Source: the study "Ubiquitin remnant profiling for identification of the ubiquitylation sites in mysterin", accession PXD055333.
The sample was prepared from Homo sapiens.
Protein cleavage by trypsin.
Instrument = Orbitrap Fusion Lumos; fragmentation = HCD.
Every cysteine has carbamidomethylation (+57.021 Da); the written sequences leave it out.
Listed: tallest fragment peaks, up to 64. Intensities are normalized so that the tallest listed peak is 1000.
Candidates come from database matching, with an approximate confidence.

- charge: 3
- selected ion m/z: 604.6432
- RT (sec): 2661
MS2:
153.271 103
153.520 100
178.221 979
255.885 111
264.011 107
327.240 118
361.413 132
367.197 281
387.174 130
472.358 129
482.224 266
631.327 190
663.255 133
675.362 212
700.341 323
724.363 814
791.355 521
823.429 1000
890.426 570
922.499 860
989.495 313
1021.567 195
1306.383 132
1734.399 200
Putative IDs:
  KVVGCSCVVVK(gg)DYGK: 99%
PTMs: a diglycine remnant of ubiquitin on K11
Formula: C77H130N22O24S2
Calculated monoisotopic mass: 1810.9070 Da
Mass error: +0.4 ppm
Share of listed intensity explained: 66%
Backbone bonds with an ion: 8 of 14
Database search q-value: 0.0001
Taxon: Homo sapiens
Stretches of unproven order: K1-V3, G4-S6, Y13-K15
Peak annotations: y3 367.197; y4 482.224; y5 724.363; y6 823.429; y7 922.499; y8 1021.567; b3 327.240; b6 631.327; b7 791.355; b8 890.426; b9 989.495; b7-H2O^2+ 387.174